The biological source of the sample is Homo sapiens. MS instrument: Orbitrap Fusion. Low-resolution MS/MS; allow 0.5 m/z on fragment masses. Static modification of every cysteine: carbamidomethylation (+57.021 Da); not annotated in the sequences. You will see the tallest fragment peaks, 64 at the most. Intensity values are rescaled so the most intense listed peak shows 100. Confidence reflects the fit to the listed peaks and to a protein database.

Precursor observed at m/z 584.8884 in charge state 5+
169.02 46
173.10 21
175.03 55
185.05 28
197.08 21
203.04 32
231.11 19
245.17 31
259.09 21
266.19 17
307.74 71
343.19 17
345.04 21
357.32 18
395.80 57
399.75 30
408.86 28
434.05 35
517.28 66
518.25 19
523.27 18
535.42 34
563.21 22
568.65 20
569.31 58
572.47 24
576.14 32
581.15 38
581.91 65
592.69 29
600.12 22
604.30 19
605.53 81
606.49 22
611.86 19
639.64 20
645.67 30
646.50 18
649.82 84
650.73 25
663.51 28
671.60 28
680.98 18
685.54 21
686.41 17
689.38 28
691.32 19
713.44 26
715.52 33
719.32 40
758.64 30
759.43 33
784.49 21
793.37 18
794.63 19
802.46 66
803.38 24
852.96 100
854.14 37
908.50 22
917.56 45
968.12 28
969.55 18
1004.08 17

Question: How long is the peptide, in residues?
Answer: Length: 28 residues.

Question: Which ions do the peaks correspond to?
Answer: 185.05 is y1, 689.38 is y6, 395.80 is y7^2, 517.28 is y9^2, 649.82 is y12^2, 715.52 is y13^2, 758.64 is y14^2, 802.46 is y15^2, 535.42 is y15^3, 852.96 is y16^2, 569.31 is y16^3, 917.56 is y17^2, 968.12 is y18^2, 203.04 is b2, 357.32 is b4, 523.27 is b5, 719.32 is b7, 408.86 is b8^2, 969.55 is b10-NH3, 175.03 is a2

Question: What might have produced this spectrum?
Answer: DSPGR[Label:13C(6)15N(4)]PVPVATETSSMHGANETPSGR[Label:13C(6)15N(4)]PR[Label:13C(6)15N(4)]
Certainty: 0.99
Lower-ranked matches: none

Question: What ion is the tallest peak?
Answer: The ion at m/z 852.96 is y16^2, corresponding to the last 16 residues (TSSMHGANETPSGRPR), charge 2+.

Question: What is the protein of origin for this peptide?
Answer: Transforming acidic coiled-coil-containing protein 3 (TACC3, Q9Y6A5), residues 569 to 596.

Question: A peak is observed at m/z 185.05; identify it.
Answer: m/z 185.05 is labelled y1, which refers to the last residue (R), charge 1+.